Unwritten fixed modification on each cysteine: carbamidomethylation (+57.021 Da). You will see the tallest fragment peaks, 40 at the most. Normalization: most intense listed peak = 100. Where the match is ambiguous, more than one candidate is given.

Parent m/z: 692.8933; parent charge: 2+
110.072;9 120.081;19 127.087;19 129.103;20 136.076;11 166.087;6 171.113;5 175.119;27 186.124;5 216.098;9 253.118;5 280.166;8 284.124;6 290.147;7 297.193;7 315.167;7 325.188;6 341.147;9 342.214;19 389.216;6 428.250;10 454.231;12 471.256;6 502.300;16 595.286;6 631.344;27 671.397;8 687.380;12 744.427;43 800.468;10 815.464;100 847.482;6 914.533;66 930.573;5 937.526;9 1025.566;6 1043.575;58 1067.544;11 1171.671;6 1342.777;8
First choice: LGK[+43.0058]EVALELVDR
How sure: 85%
Mods: carbamylation on K3 | Calculated monoisotopic mass: 1383.7722 Da | Mass error: -0.1 ppm | Explained intensity: 64% | Precursor neutral mass: 1383.772 Da
Matched peaks: 171.113 b2 | 175.119 y1 | 290.147 y2 | 325.188 b3-17 | 342.214 b3 | 389.216 y3 | 454.231 b4-17 | 471.256 b4 | 502.300 y4 | 631.344 y5 | 744.427 y6 | 815.464 y7 | 914.533 y8 | 1025.566 y9-18 | 1043.575 y9

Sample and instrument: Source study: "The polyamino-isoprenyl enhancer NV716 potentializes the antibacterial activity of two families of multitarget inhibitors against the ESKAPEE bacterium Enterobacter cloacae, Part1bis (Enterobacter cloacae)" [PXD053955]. Sample species: Enterobacter cloacae. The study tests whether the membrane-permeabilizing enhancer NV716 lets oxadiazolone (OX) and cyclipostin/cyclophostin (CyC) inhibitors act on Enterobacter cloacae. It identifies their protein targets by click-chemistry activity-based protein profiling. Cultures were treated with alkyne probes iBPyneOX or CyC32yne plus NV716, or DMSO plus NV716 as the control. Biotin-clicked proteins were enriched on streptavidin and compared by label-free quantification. The digest was prepared with trypsin. Data were collected on Q Exactive Plus. The peak lists were processed by MaxQuant, which moves fragments of known charge to their 1+ m/z.